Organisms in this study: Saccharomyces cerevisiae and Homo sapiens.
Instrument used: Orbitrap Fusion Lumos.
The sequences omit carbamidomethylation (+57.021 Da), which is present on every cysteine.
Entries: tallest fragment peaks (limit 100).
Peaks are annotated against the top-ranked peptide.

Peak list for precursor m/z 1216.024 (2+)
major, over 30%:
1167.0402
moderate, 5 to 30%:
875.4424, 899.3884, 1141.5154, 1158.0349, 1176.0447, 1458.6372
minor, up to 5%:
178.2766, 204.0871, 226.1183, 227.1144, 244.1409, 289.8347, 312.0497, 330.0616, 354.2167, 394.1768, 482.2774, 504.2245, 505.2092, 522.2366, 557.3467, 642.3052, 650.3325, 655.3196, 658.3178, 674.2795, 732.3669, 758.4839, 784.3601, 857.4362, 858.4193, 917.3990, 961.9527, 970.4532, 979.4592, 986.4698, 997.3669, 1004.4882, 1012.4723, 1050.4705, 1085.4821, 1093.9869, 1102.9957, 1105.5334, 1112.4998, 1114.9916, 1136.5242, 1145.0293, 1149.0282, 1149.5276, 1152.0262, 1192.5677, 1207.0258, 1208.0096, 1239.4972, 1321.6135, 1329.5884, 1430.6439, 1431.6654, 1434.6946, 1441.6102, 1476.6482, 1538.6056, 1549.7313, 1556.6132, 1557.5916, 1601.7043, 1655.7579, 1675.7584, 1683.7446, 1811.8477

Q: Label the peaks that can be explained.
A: y_3 +CSK = 394.1768 | y_4 +Q = 522.2366 | y_5 +K = 650.3325 | y_7 +PQ = 875.4424 | y_8 +E = 1004.4882 | y_9 +T = 1105.5334 | y_10 +S = 1192.5677 | y_11 +E = 1321.6135 | y_12 +I = 1434.6946 | y_13 +D = 1549.7313 | b_2 +SR = 244.1409 | b_6 = 658.3178 | b_9 +GS(ph)D = 997.3669 | b_11 +IE = 1239.4972 | b_14 +STE = 1556.6132 | y_4-H2O = 504.2245 | y_4-NH3 = 505.2092 | y_7-H2O = 857.4362 | y_7-NH3 = 858.4193 | y_8-H2O = 986.4698 | y_15-H3PO4 = 1675.7584 | b_2-NH3 = 227.1144 | b_8-H3PO4 = 784.3601 | b_9-H3PO4 = 899.3884 | b_10-H3PO4 = 1012.4723 | b_11-H3PO4 = 1141.5154 | b_13-H3PO4 = 1329.5884 | b_14-H3PO4 = 1458.6372 | b_14-H2O = 1538.6056 | b_16-H3PO4 = 1683.7446 | b_17-H3PO4 = 1811.8477 | b_18-H3PO4++ = 970.4532 | b_19-H3PO4++ = 1050.4705 | b_20-H3PO4++ = 1093.9869 | p-H3PO4++ = 1167.0402 | p-H2O++ = 1207.0258 | PQ internal = 226.1183 | PQK internal = 354.2167 | PQKQ internal = 482.2774 | PQKQC internal = 642.3052 | b_14 13C = 1557.5916

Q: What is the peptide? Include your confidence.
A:
* SRPTSEGS(ph)DIESTEPQKQCSK, probability 90%

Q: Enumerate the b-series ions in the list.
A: b2, b6, b9, b11 and b14.

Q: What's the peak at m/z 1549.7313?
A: The ion y_13 gives the peak at m/z 1549.7313; it corresponds to the last 13 residues (DIESTEPQKQCSK), charge 1+.

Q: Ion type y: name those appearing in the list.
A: y3, y4, y5, y7, y8, y9, y10, y11, y12 and y13.